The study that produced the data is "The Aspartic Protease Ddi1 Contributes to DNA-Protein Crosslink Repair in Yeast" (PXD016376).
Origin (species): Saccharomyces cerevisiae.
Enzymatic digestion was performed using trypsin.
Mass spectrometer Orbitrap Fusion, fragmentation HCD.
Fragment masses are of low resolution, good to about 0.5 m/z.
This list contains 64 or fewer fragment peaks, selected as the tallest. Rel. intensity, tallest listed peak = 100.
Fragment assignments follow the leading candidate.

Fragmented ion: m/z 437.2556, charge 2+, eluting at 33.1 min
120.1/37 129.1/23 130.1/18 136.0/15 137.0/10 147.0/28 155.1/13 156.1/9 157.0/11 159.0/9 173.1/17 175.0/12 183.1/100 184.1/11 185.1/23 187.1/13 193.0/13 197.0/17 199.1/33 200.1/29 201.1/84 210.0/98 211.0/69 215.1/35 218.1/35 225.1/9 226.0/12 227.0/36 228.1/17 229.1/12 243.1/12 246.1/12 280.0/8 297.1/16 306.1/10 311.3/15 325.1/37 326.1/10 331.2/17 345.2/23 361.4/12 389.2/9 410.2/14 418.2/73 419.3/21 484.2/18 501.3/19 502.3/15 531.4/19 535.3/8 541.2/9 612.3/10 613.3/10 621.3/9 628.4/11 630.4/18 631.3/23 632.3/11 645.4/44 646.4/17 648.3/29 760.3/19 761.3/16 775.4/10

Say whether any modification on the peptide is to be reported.
No modification to report.

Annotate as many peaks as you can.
[(129.1, "y1-18"), (147.0, "y1"), (201.1, "a2"), (210.0, "y4^2"), (218.1, "y2"), (229.1, "b2"), (325.1, "b3-18"), (331.2, "y3"), (418.2, "y4"), (419.3, "y4 13C"), (531.4, "y5"), (628.4, "y6-17 or a6"), (645.4, "y6"), (646.4, "y6 13C")]

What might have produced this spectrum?
EVNISLAK, secure

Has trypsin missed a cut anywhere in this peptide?
There are none.